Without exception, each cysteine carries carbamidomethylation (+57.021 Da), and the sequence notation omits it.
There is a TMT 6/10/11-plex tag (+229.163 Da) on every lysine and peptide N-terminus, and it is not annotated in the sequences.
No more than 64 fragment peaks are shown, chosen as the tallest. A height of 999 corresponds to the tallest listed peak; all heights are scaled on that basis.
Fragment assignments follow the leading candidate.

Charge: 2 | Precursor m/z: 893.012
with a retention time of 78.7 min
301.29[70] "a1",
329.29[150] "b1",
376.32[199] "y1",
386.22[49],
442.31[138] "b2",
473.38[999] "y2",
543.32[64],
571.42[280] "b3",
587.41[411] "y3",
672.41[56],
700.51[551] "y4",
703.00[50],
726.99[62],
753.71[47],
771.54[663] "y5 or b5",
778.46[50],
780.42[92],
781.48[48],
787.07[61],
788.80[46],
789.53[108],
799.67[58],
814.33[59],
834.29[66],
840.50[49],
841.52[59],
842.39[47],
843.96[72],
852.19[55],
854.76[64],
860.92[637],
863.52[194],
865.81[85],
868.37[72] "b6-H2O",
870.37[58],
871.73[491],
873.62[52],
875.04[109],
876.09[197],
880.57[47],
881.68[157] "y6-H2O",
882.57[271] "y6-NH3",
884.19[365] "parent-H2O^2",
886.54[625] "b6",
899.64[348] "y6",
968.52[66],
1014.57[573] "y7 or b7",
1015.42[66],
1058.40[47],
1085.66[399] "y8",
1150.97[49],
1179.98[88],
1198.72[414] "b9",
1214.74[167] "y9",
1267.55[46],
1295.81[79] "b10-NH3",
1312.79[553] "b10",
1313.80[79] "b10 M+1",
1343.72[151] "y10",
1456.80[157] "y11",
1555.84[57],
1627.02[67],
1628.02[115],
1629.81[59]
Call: VLEEAN(deam)QAINPK
Probability: 0.98
PTMs: deamidation on N6
Chemical formula: C73[13C]8H135N17[15N]2O25
Calculated monoisotopic mass: 1784.0086 Da
Explained intensity: 67%
Bond coverage: 9 of 11
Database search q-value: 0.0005
Protein's organism: Homo sapiens

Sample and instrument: Species of origin: Homo sapiens. Protein digestion was performed with trypsin. Acquired on Orbitrap Fusion Lumos with CID. Fragment masses are of low resolution, good to about 0.5 m/z.